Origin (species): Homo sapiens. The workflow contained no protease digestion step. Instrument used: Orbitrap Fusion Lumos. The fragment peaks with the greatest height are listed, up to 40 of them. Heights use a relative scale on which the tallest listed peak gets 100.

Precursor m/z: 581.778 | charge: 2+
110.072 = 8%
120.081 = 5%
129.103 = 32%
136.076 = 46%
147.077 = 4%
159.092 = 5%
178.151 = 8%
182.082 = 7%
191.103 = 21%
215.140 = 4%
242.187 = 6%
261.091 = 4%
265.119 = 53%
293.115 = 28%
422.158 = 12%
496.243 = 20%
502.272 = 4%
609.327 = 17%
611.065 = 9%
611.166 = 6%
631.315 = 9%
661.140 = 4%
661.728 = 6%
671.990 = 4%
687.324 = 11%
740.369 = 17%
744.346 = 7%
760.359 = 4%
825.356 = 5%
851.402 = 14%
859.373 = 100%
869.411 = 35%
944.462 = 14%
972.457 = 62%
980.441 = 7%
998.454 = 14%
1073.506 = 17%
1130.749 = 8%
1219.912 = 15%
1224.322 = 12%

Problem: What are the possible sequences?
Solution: SERQWGDLTA
Probability: 0.99

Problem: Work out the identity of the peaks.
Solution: 859.373 [b7] | 972.457 [b8] | 191.103 [y2] | 1073.506 [b9] | 944.462 [a8] | 687.324 [b5] | 744.346 [b6] | 159.092 [immonium W]
Further peaks fit a co-eluting peptide: YEEMLKEGY (2+, m/z 581.26): 182.082 [y1] | 293.115 [b2] | 422.158 [b3] | 496.243 [y4] | 609.327 [y5] | 740.369 [y6] | 869.411 [y7] | 980.441 [b8] | 998.454 [y8]